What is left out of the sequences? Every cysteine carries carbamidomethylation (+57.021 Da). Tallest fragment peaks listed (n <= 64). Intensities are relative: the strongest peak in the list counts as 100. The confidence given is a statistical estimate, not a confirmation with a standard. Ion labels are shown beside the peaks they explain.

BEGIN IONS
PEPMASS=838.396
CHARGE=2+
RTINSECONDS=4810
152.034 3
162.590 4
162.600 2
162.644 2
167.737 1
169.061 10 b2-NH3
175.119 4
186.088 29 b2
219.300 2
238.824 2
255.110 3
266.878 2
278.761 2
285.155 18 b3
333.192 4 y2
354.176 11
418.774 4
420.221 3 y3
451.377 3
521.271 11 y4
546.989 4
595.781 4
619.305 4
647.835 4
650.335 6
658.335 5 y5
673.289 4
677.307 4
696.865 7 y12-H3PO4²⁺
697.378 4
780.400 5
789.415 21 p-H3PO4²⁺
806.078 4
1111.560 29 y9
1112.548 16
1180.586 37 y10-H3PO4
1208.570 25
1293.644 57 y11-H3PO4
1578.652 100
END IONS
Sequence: GQVIS(+79.97)PDQLHTSWK
How sure: confident
Calculated mass: 1674.7767 Da
Bonds covered: 7 of 13
Source protein: Protein FAM91A1 isoform X1 (fam91a1, A0A6P6RH15)
Neutral mass: 1674.777 Da
Stretches of unproven order: G1-Q2, I4-S5, P6-L9, W13-K14

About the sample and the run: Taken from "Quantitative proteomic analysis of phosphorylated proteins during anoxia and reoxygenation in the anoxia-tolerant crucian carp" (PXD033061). The sample was prepared from Carassius carassius. The sample: material: brain; extract: phosphopeptides (TiO2 enrichment). Protein cleavage by trypsin. Mass spectrometer used: Q Exactive.